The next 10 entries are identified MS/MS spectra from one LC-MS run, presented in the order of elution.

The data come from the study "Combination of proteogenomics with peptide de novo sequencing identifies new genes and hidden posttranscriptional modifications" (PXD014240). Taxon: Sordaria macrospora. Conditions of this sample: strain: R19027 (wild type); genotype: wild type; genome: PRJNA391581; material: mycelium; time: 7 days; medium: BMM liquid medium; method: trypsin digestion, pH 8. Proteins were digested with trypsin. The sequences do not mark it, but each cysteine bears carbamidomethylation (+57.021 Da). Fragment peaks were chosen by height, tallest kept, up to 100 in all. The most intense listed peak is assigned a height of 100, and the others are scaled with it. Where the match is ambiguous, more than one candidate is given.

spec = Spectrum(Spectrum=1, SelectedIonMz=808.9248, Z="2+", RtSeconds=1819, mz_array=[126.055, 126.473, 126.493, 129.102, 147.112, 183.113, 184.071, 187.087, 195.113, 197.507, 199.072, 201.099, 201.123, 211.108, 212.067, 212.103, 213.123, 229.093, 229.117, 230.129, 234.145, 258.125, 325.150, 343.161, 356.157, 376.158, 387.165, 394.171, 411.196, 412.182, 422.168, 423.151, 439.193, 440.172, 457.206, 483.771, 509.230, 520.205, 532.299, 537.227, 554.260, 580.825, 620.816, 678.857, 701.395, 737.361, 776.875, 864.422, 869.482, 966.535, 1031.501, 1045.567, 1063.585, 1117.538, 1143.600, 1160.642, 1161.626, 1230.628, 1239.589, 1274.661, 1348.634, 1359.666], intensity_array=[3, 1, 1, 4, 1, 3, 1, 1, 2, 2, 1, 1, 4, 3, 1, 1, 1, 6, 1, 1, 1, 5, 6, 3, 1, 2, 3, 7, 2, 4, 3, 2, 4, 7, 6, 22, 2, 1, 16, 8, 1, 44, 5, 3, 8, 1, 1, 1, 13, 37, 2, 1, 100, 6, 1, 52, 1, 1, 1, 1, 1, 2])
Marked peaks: y11 at 1063.59, y12 at 1160.64, y12(2+) at 580.83, y10 at 966.54, y10(2+) at 483.77, y11(2+) at 532.30, y9 at 869.48, b5-NH3 at 537.23, y7 at 701.40, b4-NH3 at 440.17, int NN at 229.09, b3-H2O at 325.15, b4 at 457.21, b4-H2O at 439.19, a2 at 201.12, b3 at 343.16, b2-H2O at 211.11, int PP at 195.11, b2 at 229.12, int NN-CO at 201.10, y11-H2O at 1045.57, b5 at 554.26, int NP at 212.10
Top hit: EVNNPPPPAPVATGTR
ID confidence: highly likely, 90%
Modifications: none | Calculated monoisotopic mass: 1615.8318 Da | Protein match: GTPase-activating protein GYP5 (SMACR_06265, A0A8S8ZK03) | Location: 271-286 | Species: Sordaria macrospora | Stretches of unproven order: E1-V2, P8-A9, P10-R16

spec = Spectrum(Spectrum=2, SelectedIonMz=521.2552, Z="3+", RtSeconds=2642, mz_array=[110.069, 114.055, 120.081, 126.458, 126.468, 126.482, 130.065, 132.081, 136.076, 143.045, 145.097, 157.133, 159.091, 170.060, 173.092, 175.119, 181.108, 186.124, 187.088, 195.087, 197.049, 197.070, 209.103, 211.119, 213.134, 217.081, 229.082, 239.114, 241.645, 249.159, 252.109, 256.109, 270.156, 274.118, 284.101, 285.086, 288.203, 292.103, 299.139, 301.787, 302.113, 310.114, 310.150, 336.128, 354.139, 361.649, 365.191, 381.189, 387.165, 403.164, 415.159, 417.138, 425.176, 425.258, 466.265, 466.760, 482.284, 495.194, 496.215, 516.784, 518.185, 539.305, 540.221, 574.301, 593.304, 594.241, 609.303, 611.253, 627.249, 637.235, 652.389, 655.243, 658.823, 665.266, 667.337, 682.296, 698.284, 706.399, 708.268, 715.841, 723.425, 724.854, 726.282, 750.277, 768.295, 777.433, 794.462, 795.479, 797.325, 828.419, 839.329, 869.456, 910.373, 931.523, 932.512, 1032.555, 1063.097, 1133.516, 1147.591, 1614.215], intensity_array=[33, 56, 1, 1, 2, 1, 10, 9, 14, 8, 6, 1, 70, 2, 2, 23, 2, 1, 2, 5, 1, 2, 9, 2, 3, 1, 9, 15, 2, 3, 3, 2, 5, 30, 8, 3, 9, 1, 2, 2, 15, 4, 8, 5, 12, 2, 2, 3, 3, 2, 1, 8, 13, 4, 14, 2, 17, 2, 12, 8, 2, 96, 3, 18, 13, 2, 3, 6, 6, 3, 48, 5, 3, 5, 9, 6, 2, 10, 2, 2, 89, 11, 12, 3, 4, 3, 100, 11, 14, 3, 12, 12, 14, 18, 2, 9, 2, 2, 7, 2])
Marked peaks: y8 at 794.46, y5 at 539.31, y7 at 723.43, Imm-W at 159.09, b1 at 114.06, y6 at 652.39, int DW-CO at 274.12, y1 at 175.12, y11(2+) at 574.30, y9 at 931.52, y4 at 482.28, int DW at 302.11, int TH at 239.11, b8 at 910.37, y9(2+) at 466.27, int DTHA at 425.18, b7 at 839.33, int DTH at 354.14, y13(2+) at 724.85, y7-NH3 at 706.40, b2 at 229.08, y2 at 288.20, y12(2+) at 667.34, int HA at 209.10, int THA at 310.15, int DWD at 417.14, y10(2+) at 516.78, y11 at 1147.59, y5(2+) at 270.16, int DTH-H2O at 336.13, int GH at 195.09, y3 at 425.26, b6 at 768.30, int THAA at 381.19, y8-NH3 at 777.43, y12-NH3(2+) at 658.82, b6-H2O at 750.28, int GGH at 252.11, y3(2+) at 213.13, a3 at 387.17, int WDTH at 540.22, int DWDT at 518.19, int LGGH at 365.19, y4(2+) at 241.65, int TH-CO at 211.12, y13-H2O(2+) at 715.84, int HA-CO at 181.11, int WDT at 403.16, b3 at 415.16, int DT at 217.08
Top hit: [+42.0106]-ADWDTHAALGGHLR
ID confidence: almost certain, 99%
Modifications: acetylation on the N-terminus | Calculated monoisotopic mass: 1560.7433 Da | Protein match: Gluconokinase (SMACR_07320, A0A8S8ZIW1) | Location: 2-15 | Species: Sordaria macrospora | Stretches of unproven order: none

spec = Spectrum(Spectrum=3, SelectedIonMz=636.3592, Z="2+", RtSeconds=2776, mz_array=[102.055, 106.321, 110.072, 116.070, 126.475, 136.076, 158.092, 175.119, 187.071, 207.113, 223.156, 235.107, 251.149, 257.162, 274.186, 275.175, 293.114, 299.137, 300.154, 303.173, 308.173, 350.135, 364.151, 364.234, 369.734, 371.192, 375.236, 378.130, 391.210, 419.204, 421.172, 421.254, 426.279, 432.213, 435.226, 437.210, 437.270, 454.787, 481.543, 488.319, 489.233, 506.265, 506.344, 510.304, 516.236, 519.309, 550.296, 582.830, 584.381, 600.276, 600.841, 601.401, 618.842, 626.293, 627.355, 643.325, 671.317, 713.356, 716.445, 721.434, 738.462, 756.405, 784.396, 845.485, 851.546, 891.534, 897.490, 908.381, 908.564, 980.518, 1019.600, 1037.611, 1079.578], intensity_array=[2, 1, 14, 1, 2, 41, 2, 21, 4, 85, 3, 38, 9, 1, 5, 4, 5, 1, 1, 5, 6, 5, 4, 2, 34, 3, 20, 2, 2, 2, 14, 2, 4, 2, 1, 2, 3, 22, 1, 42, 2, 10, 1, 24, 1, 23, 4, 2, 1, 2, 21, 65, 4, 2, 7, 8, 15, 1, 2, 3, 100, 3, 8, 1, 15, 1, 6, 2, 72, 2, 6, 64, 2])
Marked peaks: y6 at 738.46, a2 at 207.11, y8 at 908.56, y5 at 601.40, y9 at 1037.61, y4 at 488.32, Imm-Y at 136.08, b2 at 235.11, y6(2+) at 369.73, y9-H2O(2+) at 510.30, y9(2+) at 519.31, y8(2+) at 454.79, y1 at 175.12, y10(2+) at 600.84, y3 at 375.24, y7 at 851.55, b6 at 671.32, Imm-H at 110.07, b4 at 421.17, int LH at 251.15, b7 at 784.40, parent-H2O(2+) at 627.36, int GLH at 308.17, b8 at 897.49, y9-H2O at 1019.60, int YEG at 350.14, int YE at 293.11, y2 at 274.19, int EG at 187.07, y7(2+) at 426.28, b3 at 364.15, int LH-CO at 223.16, a7 at 756.41, y6-NH3 at 721.43, y1-NH3 at 158.09, b9-H2O at 980.52, Imm-E at 102.06, b10-H2O at 1079.58, int LHL at 364.23, int GLHL at 421.25, y5-NH3 at 584.38, y8-NH3 at 891.53, y2-NH3 at 257.16, int EGL at 300.15
Top hit: AYEGLHLLTVR
ID confidence: almost certain, 99%
Modifications: none | Calculated monoisotopic mass: 1270.7034 Da | Protein match: PCI domain-containing protein (SMACR_06143, A0A8S8ZEF2) | Location: 220-230 | Species: Sordaria macrospora | Stretches of unproven order: none

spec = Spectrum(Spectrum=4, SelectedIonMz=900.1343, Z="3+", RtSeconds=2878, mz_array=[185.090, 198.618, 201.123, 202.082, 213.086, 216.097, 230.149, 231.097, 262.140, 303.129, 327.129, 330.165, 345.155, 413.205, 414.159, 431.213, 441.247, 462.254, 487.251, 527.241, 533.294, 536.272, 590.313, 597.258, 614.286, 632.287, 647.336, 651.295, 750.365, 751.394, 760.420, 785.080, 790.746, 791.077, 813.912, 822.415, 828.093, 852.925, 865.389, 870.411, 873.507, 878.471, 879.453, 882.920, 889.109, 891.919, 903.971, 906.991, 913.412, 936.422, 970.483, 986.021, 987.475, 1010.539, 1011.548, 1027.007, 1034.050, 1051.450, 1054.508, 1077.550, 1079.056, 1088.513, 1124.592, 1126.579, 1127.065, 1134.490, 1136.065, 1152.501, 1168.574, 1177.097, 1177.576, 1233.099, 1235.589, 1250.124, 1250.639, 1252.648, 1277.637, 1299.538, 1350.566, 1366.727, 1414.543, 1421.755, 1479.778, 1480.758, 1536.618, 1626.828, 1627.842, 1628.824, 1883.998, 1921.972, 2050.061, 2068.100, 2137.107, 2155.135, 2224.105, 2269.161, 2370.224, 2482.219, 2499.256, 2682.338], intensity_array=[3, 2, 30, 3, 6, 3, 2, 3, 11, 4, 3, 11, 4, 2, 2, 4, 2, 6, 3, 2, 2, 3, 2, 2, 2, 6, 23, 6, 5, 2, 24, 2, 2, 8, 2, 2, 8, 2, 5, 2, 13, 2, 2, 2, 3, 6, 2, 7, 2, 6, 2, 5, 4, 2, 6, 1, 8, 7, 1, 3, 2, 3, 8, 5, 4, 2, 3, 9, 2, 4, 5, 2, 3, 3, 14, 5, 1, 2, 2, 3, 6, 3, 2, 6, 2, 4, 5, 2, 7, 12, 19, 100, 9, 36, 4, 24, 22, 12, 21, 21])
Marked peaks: b2 at 201.12, y8 at 760.42, y7 at 647.34, y20-NH3 at 2050.06, y9 at 873.51, y2 at 262.14, b3 at 330.17, y21-NH3 at 2137.11, y11 at 1124.59, y20(2+) at 1034.05, y4 at 462.25, b6 at 632.29, y12 at 1252.65, int TNS at 303.13, b4 at 431.21, y21(2+) at 1077.55, int SAG at 216.10, b4-H2O at 413.21, y6 at 590.31, b6-H2O at 614.29, y14 at 1479.78, int PSAGK at 441.25, b5-H2O at 527.24, y5 at 533.29, b11-H2O at 1054.51
Top hit: SIETNSPSAGKFNLQNHLLGGASIDK
ID confidence: almost certain, 99%
Modifications: none | Calculated monoisotopic mass: 2697.3722 Da | Protein match: 3-isopropylmalate dehydrogenase (LEU1, Q6TWC4) | Location: 28-53 | Species: Sordaria macrospora | Stretches of unproven order: S1-I2, P7-F12, N13-L14, N16-H17, S23-I24, D25-K26

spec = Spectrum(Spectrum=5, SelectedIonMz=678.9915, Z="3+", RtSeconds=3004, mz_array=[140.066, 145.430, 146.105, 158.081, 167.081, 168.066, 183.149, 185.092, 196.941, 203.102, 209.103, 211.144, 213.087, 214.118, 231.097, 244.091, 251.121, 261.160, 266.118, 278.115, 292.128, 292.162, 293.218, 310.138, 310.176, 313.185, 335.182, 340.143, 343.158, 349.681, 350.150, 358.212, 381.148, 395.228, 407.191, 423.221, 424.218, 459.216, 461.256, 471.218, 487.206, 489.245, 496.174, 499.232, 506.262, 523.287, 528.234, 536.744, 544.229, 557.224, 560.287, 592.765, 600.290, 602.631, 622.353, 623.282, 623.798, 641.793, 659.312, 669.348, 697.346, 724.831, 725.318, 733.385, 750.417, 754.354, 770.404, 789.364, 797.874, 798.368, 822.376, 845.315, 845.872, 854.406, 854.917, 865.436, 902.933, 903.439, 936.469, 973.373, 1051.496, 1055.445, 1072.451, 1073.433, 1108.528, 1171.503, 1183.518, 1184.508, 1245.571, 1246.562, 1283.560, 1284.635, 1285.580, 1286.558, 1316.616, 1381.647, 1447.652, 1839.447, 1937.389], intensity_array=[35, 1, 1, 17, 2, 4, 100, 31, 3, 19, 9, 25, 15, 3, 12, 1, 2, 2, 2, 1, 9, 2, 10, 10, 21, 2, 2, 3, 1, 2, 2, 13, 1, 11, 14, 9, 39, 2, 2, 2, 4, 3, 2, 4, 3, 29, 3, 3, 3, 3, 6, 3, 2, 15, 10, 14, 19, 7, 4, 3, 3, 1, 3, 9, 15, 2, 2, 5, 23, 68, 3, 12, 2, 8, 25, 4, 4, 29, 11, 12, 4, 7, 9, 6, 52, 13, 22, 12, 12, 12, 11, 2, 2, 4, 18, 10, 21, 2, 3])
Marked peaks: y10 at 1108.53, y3 at 424.22, y4 at 523.29, y14(2+) at 797.87, y13 at 1447.65, y2 at 310.18, a2 at 203.10, y12 at 1316.62, b2-H2O at 213.09, y6 at 750.42, y11(2+) at 623.28, y3-NH3 at 407.19, int PIF at 358.21, b2 at 231.10, y11 at 1245.57, y8 at 936.47, y5 at 622.35, b3-H2O at 310.14, b4-H2O at 423.22, y6-NH3 at 733.39, y15(2+) at 854.41, int PIFMA at 560.29, y14-NH3(2+) at 789.36, y9 at 1051.50, y16(2+) at 902.93, int FMAH at 487.21, y7 at 865.44, int MAH at 340.14, y4-NH3 at 506.26, int PIFMAH at 697.35, int VVN at 313.19, y2-H2O at 292.16, int FMA at 350.15, int DQV at 343.16, int AHGD at 381.15, int GDA at 244.09
Top hit: ETPIFMAHGDADQVVNYK
ID confidence: almost certain, 99%
Modifications: none | Calculated monoisotopic mass: 2033.9517 Da | Protein match: Acyl-protein thioesterase 1 (SMACR_05471, A0A8S8ZH91) | Location: 171-188 | Species: Sordaria macrospora | Stretches of unproven order: E1-T2, Y17-K18

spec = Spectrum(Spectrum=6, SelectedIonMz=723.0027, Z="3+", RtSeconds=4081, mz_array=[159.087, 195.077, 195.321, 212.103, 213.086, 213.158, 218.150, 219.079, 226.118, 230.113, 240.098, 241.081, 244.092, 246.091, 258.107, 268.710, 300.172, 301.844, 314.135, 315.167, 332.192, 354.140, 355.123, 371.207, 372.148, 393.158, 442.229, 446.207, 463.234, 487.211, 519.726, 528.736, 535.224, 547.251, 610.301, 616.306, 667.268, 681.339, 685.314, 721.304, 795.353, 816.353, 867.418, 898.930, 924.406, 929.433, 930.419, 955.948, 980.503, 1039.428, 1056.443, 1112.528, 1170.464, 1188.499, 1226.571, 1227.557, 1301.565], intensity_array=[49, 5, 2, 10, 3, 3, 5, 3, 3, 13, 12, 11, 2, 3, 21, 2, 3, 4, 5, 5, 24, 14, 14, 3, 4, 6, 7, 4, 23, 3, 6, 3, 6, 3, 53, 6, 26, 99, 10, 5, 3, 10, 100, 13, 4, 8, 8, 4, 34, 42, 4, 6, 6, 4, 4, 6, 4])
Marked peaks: y7 at 867.42, y6 at 681.34, y5 at 610.30, b9-NH3 at 1039.43, y8 at 980.50, b6-H2O at 667.27, y3 at 332.19, y4 at 463.23, b2 at 258.11, b3-NH3 at 355.12, b3-H2O at 354.14, a2 at 230.11, b2-H2O at 240.10, b2-NH3 at 241.08, int PTDKQD at 685.31, int NP at 212.10, int PTDK at 442.23, int FMN at 393.16, b10-NH3 at 1170.46, b9-H2O(2+) at 519.73, y2 at 218.15, int PTD at 314.14, y3-NH3 at 315.17, y4-NH3 at 446.21, y10 at 1226.57, b8-NH3 at 924.41, b3 at 372.15, int LWA at 371.21, b9(2+) at 528.74, int DKQD at 487.21, int LW at 300.17, int MN at 246.09, int EN at 244.09
Top hit: QENPTDKQDMLWAFMNAK
ID confidence: almost certain, 99%
Modifications: none | Calculated monoisotopic mass: 2165.9874 Da | Protein match: Cytochrome P450 (SMACR_07680, A0A8S8ZZI7) | Location: 222-239 | Species: Sordaria macrospora | Stretches of unproven order: Q1-E2, P4-Q8, A17-K18

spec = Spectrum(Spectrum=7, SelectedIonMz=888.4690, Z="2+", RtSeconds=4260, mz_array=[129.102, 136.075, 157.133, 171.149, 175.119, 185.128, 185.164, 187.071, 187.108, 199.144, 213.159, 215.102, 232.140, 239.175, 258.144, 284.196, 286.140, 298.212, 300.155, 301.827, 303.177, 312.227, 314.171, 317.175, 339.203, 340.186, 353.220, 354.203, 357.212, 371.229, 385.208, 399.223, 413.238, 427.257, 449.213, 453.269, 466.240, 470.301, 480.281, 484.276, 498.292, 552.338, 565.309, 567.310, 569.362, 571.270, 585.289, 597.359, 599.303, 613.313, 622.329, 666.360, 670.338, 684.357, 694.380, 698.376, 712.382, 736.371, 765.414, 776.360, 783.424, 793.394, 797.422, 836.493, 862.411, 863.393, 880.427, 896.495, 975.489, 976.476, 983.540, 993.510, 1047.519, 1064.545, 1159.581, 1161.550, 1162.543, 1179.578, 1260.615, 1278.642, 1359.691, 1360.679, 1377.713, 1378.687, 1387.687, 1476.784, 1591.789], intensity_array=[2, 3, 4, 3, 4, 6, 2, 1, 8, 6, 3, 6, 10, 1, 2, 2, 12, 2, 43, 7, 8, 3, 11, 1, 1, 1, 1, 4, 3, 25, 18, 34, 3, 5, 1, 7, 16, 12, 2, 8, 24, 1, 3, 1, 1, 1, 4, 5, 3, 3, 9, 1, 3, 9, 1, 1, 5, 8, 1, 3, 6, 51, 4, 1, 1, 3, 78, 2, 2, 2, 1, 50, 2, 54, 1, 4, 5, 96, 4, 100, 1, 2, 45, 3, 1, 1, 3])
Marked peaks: y13 at 1278.64, y12 at 1179.58, y9 at 880.43, y11 at 1064.55, y8 at 793.39, y10 at 993.51, y14 at 1377.71, b3 at 300.16, b4 at 399.22, a4 at 371.23, b5 at 498.29, int ADVV at 385.21, y4 at 466.24, int ADV at 286.14, int DVV at 314.17, y2 at 232.14, y6 at 622.33, y3 at 303.18, int DV-CO at 187.11, y7 at 736.37, b2 at 185.13, int VV at 199.14, b8 at 783.42, int DV at 215.10, b7 at 712.38, y12-NH3 at 1162.54, b6 at 597.36, y1 at 175.12, a2 at 157.13, int DVVV at 413.24, int VV-CO at 171.15, Imm-Y at 136.08, y5 at 565.31, y9-NH3 at 863.39, b5-H2O at 480.28, int VVV at 298.21, y10-NH3 at 976.48, int LSG at 258.14, y14-NH3 at 1360.68, y11-NH3 at 1047.52, y4-NH3 at 449.21, y14-H2O at 1359.69, a6 at 569.36, y15 at 1476.78, b8-H2O at 765.41, y9-H2O at 862.41, b10 at 983.54, b7-H2O at 694.38, int AD at 187.07
Top hit: LADVVVDALSGNGVYAGR
ID confidence: almost certain, 99%
Modifications: none | Calculated monoisotopic mass: 1774.9214 Da | Protein match: Uncharacterized protein (SMACR_02761, A0A8S8ZGV8) | Location: 242-259 | Species: Sordaria macrospora | Stretches of unproven order: L1-A2

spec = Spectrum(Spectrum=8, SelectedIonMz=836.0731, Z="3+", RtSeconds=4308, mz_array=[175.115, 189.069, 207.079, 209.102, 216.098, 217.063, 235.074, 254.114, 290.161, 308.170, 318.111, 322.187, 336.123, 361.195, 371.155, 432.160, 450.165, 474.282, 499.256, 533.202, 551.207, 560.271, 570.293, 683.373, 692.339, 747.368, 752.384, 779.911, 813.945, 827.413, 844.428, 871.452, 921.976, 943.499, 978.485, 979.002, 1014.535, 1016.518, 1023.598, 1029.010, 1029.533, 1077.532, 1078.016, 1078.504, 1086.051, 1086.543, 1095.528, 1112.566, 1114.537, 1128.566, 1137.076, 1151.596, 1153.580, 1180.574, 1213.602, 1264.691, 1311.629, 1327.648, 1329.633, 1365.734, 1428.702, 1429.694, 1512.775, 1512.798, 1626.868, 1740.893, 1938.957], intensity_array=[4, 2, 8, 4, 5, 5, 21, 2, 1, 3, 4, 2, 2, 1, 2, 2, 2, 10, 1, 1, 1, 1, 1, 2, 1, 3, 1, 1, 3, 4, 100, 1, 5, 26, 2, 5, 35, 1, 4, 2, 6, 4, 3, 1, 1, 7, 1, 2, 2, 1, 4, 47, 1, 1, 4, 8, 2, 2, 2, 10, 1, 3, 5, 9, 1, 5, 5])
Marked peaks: y7 at 844.43, y10 at 1151.60, y9 at 1014.54, y8 at 943.50, b2 at 235.07, y12 at 1365.73, y3 at 474.28, y13 at 1512.80, y11 at 1264.69, a2 at 207.08, y15 at 1740.89, int TN at 216.10, b2-H2O at 217.06, y17-NH3 at 1938.96, y7-NH3 at 827.41, b3-H2O at 318.11, int HA at 209.10, y19-NH3(2+) at 1077.53, y6 at 747.37, int HAV at 308.17, b4-H2O at 432.16, y18(2+) at 1029.01, y17(2+) at 978.49, b3 at 336.12, y12(2+) at 683.37, int PGTD at 371.16, b4 at 450.17, int IHA at 322.19, y19(2+) at 1086.05, b5 at 551.21, y9-NH3(2+) at 499.26, b5-H2O at 533.20, y2 at 361.20
Top hit: M[+15.9949]STNTNTDIFTIHAVPGTDIWR
ID confidence: almost certain, 99%
Modifications: oxidation on M1 | Calculated monoisotopic mass: 2505.1958 Da | Protein match: Uncharacterized protein (SMACR_01072, A0A8S8ZLU2) | Location: 56-77 | Species: Sordaria macrospora | Stretches of unproven order: M1-S2, N6-T7, D8-I9, G17-D19, W21-R22

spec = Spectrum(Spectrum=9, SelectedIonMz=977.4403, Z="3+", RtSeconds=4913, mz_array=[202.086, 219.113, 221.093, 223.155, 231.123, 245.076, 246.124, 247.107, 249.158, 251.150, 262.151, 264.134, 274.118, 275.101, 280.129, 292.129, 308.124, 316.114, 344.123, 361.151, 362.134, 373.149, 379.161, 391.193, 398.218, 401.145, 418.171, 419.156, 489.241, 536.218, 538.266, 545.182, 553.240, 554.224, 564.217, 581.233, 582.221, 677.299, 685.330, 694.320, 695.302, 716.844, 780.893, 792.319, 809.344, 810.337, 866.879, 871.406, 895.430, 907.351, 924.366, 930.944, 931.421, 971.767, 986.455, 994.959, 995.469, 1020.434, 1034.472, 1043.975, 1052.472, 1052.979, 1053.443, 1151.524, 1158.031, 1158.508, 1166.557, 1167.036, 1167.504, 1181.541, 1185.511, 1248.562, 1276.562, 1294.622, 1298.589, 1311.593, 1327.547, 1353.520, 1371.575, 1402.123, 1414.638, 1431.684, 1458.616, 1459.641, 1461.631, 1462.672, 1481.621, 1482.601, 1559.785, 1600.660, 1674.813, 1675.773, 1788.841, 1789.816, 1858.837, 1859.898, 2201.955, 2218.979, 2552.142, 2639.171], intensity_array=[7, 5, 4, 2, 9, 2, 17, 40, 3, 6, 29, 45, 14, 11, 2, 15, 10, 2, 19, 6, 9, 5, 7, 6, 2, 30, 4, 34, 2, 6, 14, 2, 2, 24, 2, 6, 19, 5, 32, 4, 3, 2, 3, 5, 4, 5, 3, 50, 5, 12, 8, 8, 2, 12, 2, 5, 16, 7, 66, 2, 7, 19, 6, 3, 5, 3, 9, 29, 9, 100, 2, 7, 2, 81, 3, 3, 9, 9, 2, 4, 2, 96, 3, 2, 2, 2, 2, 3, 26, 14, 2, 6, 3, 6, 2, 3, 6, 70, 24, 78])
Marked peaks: y8 at 1181.54, y10 at 1431.68, y9 at 1294.62, y21 at 2639.17, y17 at 2218.98, y7 at 1034.47, y6 at 871.41, a2 at 264.13, b4-NH3 at 419.16, y5 at 685.33, y2 at 262.15, y11 at 1559.79, y20 at 2552.14, b5-NH3 at 582.22, b2 at 292.13, b2-H2O at 274.12, y4 at 538.27, parent-NH3(3+) at 971.77, b2-NH3 at 275.10, int YSG at 308.12, b12-H2O at 1353.52, b3-NH3 at 362.13, b8-H2O at 924.37, y16(2+) at 1052.47, b3 at 379.16, y17-NH3 at 2201.96, b5-H2O at 581.23, b3-H2O at 361.15, y3 at 391.19, int HL at 251.15, y15(2+) at 994.96, b7-NH3 at 810.34, y18-NH3(2+) at 1158.03, b4-H2O at 418.17, b7-H2O at 809.34, int GY at 221.09, b6-H2O at 694.32, b6-NH3 at 695.30, y21-NH3(2+) at 1311.59, b13-NH3 at 1482.60, y14 at 1859.90, y13 at 1788.84, b15-NH3(2+) at 866.88, y15-NH3(2+) at 986.46, b13-H2O at 1481.62, y20(2+) at 1276.56, y16-NH3(2+) at 1043.98, int DEA at 316.11, int HL-CO at 223.16, y12 at 1674.81, int HLF at 398.22, y10-NH3 at 1414.64, int DE at 245.08
Top hit: QYSGYLDDEANDKHLFYWFFESR
ID confidence: almost certain, 99%
Modifications: none | Calculated monoisotopic mass: 2929.2984 Da | Protein match: Carboxypeptidase (SMACR_01911, A0A8S8ZX07) | Location: 151-173 | Species: Sordaria macrospora | Stretches of unproven order: Q1-Y2, G4-L6, S22-R23

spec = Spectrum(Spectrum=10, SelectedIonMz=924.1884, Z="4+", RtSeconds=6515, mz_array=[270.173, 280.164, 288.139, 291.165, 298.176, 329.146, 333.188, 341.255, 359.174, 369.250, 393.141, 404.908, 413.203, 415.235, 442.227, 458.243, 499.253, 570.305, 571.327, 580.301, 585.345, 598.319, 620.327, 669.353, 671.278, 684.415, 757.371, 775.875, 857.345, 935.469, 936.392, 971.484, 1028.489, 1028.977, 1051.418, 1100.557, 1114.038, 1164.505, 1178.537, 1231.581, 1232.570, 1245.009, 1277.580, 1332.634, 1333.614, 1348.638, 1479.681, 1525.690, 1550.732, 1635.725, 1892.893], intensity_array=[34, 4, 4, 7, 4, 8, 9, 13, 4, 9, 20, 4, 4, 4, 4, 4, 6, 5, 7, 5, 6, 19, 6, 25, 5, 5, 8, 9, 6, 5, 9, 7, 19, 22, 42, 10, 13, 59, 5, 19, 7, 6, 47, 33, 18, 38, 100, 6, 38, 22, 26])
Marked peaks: y13 at 1479.68, y14 at 1550.73, y12 at 1332.63, y17 at 1892.89, b7 at 669.35, int YND at 393.14, y11 at 1231.58, y18(2+) at 1028.49, b6 at 598.32, y10 at 1100.56, y14(2+) at 775.88, y7 at 757.37, int AEQ at 329.15, y3 at 291.17, b5 at 499.25, y6 at 620.33, b15 at 1525.69, b6-H2O at 580.30, int PVTD at 413.20, int IAEQ at 442.23, int PVT at 298.18, int PVT-H2O at 280.16
Top hit: GIAEQVAPVTDEEEGLYNDIAFTMETLHESLGSK
ID confidence: highly likely, 90%
Modifications: none | Calculated monoisotopic mass: 3692.7404 Da | Protein match: Peptidase M20 dimerisation domain-containing protein (SMACR_06937, A0A8S8ZS56) | Location: 317-350 | Species: Sordaria macrospora | Stretches of unproven order: G1-Q5, P8-G15, N18-I20, E25-L27, E29-L31, G32-K34